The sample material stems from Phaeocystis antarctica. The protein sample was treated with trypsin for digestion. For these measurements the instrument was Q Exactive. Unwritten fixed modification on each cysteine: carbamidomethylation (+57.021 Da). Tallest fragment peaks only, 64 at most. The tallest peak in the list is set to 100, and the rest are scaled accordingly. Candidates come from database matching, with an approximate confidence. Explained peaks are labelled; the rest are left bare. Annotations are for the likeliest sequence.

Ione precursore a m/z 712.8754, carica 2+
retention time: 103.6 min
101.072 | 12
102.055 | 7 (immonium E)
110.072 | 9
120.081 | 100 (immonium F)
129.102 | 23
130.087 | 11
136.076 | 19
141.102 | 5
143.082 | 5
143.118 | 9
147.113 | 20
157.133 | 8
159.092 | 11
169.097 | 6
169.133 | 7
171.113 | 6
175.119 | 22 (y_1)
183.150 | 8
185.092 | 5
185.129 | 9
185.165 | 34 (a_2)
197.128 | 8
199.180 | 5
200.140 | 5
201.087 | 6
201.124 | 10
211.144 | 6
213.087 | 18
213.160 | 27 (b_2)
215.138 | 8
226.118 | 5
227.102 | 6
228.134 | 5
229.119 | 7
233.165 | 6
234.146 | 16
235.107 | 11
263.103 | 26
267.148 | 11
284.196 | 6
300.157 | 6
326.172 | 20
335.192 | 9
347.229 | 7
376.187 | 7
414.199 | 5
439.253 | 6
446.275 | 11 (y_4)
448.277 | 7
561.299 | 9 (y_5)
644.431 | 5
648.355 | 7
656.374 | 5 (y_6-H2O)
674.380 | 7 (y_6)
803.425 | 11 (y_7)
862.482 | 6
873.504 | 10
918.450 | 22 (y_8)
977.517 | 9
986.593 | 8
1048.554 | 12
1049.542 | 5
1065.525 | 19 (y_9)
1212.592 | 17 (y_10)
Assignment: VLFFDELDSIAR
Estimated probability: 0.99
PTMs: none | Elemental formula: C66H101N15O20 | Explained intensity: 39% | Backbone bonds with an ion: 8 of 11 | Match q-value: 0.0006 | Species: Phaeocystis antarctica | Measured neutral mass: 1423.736 Da | Termini: one end was not made by the enzyme | Order not shown by the fragments: V1-L2, S9-A11